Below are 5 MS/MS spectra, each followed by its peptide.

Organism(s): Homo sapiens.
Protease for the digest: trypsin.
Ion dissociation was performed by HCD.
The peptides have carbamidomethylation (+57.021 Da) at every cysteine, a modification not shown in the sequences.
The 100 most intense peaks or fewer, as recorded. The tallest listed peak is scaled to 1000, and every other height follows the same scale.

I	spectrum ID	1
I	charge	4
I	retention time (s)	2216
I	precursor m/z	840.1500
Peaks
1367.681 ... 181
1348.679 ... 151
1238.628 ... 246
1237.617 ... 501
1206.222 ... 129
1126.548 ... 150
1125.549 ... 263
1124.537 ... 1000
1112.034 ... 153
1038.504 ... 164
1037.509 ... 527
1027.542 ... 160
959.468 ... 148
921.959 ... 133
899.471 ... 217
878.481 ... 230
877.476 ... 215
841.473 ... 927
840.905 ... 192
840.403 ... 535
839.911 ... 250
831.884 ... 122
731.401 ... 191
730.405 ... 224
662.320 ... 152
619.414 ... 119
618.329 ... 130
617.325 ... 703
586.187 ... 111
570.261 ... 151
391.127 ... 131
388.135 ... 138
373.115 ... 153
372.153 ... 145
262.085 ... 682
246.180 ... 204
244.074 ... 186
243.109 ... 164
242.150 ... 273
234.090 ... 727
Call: CTESEEEEVTKGKENQLQLSCFINQEVK isolated at M+1, probability 90%
Annotation: 246.180 = y2+ +VK; 617.325 = y5+ +NQE; 730.405 = y6+ +I; 877.476 = y7+ +F; 1037.509 = y8+ +C; 1124.537 = y9+ +S; 1237.617 = y10+ +L; 262.085 = b2+ +CT; 391.127 = b3+ +E; 244.074 = b2-H2O+; 373.115 = b3-H2O+; 234.090 = a2+; 242.150 = internal QL; 243.109 = internal NQ; 372.153 = internal ENQ; 388.135 = internal EEE; 618.329 = y5+ isotope; 878.481 = y7+ isotope; 1038.504 = y8+ isotope; 1125.549 = y9+ isotope; 1126.548 = y9+ 2nd isotope; 1238.628 = y10+ isotope

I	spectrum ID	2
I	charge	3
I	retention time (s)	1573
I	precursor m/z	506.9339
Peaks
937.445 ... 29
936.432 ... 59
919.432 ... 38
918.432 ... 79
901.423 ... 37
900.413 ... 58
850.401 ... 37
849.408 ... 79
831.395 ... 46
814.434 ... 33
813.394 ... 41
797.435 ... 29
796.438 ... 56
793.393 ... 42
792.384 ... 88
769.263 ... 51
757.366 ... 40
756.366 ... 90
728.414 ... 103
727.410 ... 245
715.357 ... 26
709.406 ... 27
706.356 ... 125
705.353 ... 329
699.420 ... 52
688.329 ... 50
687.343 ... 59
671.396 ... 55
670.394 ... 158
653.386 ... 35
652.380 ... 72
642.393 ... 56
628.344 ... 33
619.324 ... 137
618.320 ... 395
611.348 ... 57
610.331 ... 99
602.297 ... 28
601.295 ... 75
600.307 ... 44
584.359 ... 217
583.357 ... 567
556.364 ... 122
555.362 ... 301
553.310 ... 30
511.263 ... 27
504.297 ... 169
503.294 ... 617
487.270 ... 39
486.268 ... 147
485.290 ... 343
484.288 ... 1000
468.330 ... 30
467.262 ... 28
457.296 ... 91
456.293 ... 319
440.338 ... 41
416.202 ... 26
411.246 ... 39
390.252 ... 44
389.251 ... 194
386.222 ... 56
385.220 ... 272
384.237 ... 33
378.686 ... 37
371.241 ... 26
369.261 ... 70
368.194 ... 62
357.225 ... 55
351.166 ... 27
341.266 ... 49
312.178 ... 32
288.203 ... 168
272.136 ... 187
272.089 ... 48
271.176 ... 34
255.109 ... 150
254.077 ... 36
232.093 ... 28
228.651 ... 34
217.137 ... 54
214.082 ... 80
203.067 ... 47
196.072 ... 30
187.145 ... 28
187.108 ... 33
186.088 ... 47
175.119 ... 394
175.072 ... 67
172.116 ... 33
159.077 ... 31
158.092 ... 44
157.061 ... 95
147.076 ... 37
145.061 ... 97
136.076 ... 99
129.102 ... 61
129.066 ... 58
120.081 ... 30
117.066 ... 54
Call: DRLVVSGSSDNTIR, probability 99%
Annotation: 175.119 = y1+ +R; 288.203 = y2+ +I; 389.251 = y3+ +T; 503.294 = y4+ +N; 618.320 = y5+ +D; 705.353 = y6+ +S; 792.384 = y7+ +S; 849.408 = y8+ +G; 936.432 = y9+ +S; 272.136 = b2+ +DR; 385.220 = b3+ +L; 484.288 = b4+ +V; 583.357 = b5+ +V; 670.394 = b6+ +S; 727.410 = b7+ +G; 158.092 = y1-NH3+; 271.176 = y2-NH3+; 371.241 = y3-H2O+; 486.268 = y4-NH3+; 600.307 = y5-H2O+; 601.295 = y5-NH3+; 687.343 = y6-H2O+; 688.329 = y6-NH3+; 831.395 = y8-H2O+; 416.202 = y8-H2O++; 918.432 = y9-H2O+; 255.109 = b2-NH3+; 368.194 = b3-NH3+; 467.262 = b4-NH3+; 652.380 = b6-H2O+; 709.406 = b7-H2O+; 796.438 = b8-H2O+; 357.225 = a3+; 456.293 = a4+; 555.362 = a5+; 642.393 = a6+; 699.420 = a7+; 117.066 = internal SG-CO; 145.061 = internal SG; 147.076 = internal SS-CO; 157.061 = internal SS-H2O; 175.072 = internal SS; 187.108 = internal VS; 203.067 = internal SD; 214.082 = internal SGS-H2O; 232.093 = internal SGS; 369.261 = internal RLV; 468.330 = internal RLVV; 386.222 = b3+ isotope; 390.252 = y3+ isotope; 457.296 = a4+ isotope; 485.290 = b4+ isotope; 487.270 = y4-NH3+ isotope; 504.297 = y4+ isotope; 556.364 = a5+ isotope; 584.359 = b5+ isotope; 602.297 = y5-NH3+ isotope; 619.324 = y5+ isotope; 653.386 = b6-H2O+ isotope; 671.396 = b6+ isotope; 706.356 = y6+ isotope; 728.414 = b7+ isotope; 793.393 = y7+ isotope; 797.435 = b8-H2O+ isotope; 919.432 = y9-H2O+ isotope

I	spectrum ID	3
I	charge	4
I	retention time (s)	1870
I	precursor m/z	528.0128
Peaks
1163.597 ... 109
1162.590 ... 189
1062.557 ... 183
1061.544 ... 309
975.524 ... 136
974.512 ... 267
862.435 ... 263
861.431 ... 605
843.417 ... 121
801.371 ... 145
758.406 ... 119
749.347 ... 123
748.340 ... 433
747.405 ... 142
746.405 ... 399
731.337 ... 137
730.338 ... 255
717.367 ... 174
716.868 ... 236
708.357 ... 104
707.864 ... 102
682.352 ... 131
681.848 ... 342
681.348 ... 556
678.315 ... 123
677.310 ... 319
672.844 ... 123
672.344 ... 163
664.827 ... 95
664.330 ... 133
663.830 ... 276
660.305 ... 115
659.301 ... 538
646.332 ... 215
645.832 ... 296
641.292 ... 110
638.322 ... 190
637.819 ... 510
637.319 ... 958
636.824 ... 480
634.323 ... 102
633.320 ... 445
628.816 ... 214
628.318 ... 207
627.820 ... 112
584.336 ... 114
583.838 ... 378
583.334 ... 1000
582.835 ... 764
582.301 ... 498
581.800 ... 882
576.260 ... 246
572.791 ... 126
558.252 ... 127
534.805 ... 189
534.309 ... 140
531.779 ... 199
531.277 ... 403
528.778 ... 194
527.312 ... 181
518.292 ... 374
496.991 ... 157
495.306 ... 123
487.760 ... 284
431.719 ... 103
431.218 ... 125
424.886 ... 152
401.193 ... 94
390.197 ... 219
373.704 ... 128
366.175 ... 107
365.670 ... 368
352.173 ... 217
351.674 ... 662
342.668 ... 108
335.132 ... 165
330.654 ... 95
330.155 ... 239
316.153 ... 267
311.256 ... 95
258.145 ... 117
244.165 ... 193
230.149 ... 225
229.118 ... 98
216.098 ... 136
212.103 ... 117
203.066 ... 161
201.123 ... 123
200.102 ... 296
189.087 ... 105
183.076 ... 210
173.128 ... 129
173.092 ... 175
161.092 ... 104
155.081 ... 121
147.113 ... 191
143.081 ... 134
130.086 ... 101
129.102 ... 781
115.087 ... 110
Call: TKSDSGTAAQTSLDIDKNEK, probability 99%
Annotation: 147.113 = y1+ +K; 390.197 = y3+ +NE; 518.292 = y4+ +K; 633.320 = y5+ +D; 746.405 = y6+ +I; 373.704 = y6++; 861.431 = y7+ +D; 431.218 = y7++; 974.512 = y8+ +L; 487.760 = y8++; 1061.544 = y9+ +S; 531.277 = y9++; 1162.590 = y10+ +T; 581.800 = y10++; 645.832 = y11++ +Q; 681.348 = y12++ +A; 716.868 = y13++ +A; 230.149 = b2+ +TK; 576.260 = b6+; 677.310 = b7+ +T; 748.340 = b8+ +A; 129.102 = y1-H2O+; 130.086 = y1-NH3+; 258.145 = y2-H2O+; 843.417 = y7-H2O+; 572.791 = y10-H2O++; 636.824 = y11-H2O++; 637.319 = y11-NH3++; 672.344 = y12-H2O++; 707.864 = y13-H2O++; 708.357 = y13-NH3++; 558.252 = b6-H2O+; 659.301 = b7-H2O+; 330.155 = b7-H2O++; 730.338 = b8-H2O+; 365.670 = b8-H2O++; 801.371 = b9-H2O+; 401.193 = b9-H2O++; 115.087 = internal AA-CO; 143.081 = internal AA; 155.081 = internal TA-H2O; 161.092 = internal TS-CO; 173.092 = internal TA; 173.128 = internal SL-CO; 189.087 = internal TS; 200.102 = internal AQ; 201.123 = internal SL; 203.066 = internal SD; 229.118 = internal LD; 330.654 = b7-H2O++ isotope; 366.175 = b8-H2O++ isotope; 431.719 = y7++ isotope; 531.779 = y9++ isotope; 582.301 = y10++ isotope; 634.323 = y5+ isotope; 637.819 = y11-NH3++ isotope; 638.322 = y11-NH3++ 2nd isotope; 646.332 = y11++ isotope; 660.305 = b7-H2O+ isotope; 672.844 = y12-H2O++ isotope; 678.315 = b7+ isotope; 681.848 = y12++ isotope; 682.352 = y12++ 2nd isotope; 717.367 = y13++ isotope; 731.337 = b8-H2O+ isotope; 747.405 = y6+ isotope; 749.347 = b8+ isotope; 862.435 = y7+ isotope; 1163.597 = y10+ isotope

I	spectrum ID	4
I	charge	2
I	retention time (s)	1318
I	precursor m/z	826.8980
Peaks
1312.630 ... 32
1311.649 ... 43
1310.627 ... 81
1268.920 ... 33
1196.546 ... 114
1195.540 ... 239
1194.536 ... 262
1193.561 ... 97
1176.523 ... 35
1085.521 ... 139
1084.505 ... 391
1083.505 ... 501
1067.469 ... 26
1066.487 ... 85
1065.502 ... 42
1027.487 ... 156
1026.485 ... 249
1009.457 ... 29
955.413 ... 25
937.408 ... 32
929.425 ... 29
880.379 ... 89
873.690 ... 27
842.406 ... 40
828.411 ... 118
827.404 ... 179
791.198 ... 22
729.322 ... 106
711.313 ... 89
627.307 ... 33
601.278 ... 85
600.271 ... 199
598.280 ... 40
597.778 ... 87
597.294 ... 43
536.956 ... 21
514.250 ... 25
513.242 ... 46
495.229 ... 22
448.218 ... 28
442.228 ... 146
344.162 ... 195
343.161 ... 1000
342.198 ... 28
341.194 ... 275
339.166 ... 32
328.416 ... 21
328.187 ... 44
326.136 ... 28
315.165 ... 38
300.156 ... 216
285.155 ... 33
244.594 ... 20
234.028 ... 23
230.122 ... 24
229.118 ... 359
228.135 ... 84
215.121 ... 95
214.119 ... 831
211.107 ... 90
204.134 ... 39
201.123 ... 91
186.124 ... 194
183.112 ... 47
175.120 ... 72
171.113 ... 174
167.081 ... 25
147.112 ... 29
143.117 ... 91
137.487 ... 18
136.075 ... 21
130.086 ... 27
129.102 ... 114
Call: (carb)-AVEVQGPSLESGDHGK, probability 99%
Annotation: 147.112 = y1+ +K; 204.134 = y2+ +G; 341.194 = y3+ +H; 513.242 = y5+ +GD; 600.271 = y6+ +S; 729.322 = y7+ +E; 842.406 = y8+ +L; 929.425 = y9+ +S; 1026.485 = y10+ +P; 1083.505 = y11+ +G; 1310.627 = y13+ +VQ; 214.119 = b2+ +(carb)-AV; 343.161 = b3+ +E; 442.228 = b4+ +V; 627.307 = b6+ +QG; 129.102 = y1-H2O+; 130.086 = y1-NH3+; 495.229 = y5-H2O+; 711.313 = y7-H2O+; 1009.457 = y10-NH3+; 1065.502 = y11-H2O+; 1066.487 = y11-NH3+; 1193.561 = y12-H2O+; 1194.536 = y12-NH3+; 597.778 = y12-NH3++; 186.124 = a2+; 315.165 = a3+; 183.112 = internal SL-H2O; 201.123 = internal SL; 211.107 = internal VE-H2O; 228.135 = internal VQ; 229.118 = internal VE; 285.155 = internal VQG; 328.187 = internal VEV; 514.250 = internal PSLES; 215.121 = b2+ isotope; 230.122 = internal VE isotope; 342.198 = y3+ isotope; 344.162 = b3+ isotope; 598.280 = y12-NH3++ isotope; 601.278 = y6+ isotope; 1027.487 = y10+ isotope; 1084.505 = y11+ isotope; 1195.540 = y12-NH3+ isotope; 1196.546 = y12-NH3+ 2nd isotope

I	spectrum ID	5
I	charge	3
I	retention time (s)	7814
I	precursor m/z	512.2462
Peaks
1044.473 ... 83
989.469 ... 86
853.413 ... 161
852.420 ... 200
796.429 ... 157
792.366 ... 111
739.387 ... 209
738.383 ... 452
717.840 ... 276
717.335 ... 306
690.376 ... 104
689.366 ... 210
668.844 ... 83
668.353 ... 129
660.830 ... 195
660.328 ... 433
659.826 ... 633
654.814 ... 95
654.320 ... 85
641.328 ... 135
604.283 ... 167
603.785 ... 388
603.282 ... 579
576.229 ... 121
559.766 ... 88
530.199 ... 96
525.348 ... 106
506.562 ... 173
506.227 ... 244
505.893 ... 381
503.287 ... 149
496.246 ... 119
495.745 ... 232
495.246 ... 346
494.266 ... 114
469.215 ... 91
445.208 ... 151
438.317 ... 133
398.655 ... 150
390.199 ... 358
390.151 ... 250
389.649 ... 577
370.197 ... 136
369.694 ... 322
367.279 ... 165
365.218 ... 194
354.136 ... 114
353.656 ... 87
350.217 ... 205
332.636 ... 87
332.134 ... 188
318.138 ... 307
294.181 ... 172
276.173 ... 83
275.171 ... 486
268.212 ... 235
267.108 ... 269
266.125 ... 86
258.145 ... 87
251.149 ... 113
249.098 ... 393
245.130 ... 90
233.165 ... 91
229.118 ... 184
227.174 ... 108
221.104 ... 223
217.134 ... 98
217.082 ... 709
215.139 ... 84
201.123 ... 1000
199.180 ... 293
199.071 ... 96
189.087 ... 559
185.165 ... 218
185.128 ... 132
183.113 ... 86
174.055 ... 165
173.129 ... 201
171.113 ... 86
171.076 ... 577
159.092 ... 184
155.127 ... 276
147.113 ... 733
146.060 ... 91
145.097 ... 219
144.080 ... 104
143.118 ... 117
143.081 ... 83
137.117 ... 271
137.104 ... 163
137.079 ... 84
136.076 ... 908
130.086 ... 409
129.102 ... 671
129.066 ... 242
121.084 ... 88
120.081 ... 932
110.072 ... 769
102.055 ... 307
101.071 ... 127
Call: TDISEHYWLN(deam)GAK, probability 99%
Annotation: 147.113 = y1+ +K; 275.171 = y3+ +GA; 390.199 = y4+ +N(deam); 503.287 = y5+ +L; 689.366 = y6+ +W; 852.420 = y7+ +Y; 495.246 = y8++ +H; 559.766 = y9++ +E; 603.282 = y10++ +S; 659.826 = y11++ +I; 717.335 = y12++ +D; 217.082 = b2+ +TD; 129.102 = y1-H2O+; 130.086 = y1-NH3+; 201.123 = y2-NH3+; 258.145 = y3-NH3+; 199.071 = b2-H2O+; 189.087 = a2+; 102.055 = imm E; 110.072 = imm H; 136.076 = imm Y; 159.092 = imm W; 137.079 = imm Y isotope; 276.173 = y3+ isotope; 495.745 = y8++ isotope; 496.246 = y8++ 2nd isotope; 603.785 = y10++ isotope; 604.283 = y10++ 2nd isotope; 660.328 = y11++ isotope; 660.830 = y11++ 2nd isotope; 717.840 = y12++ isotope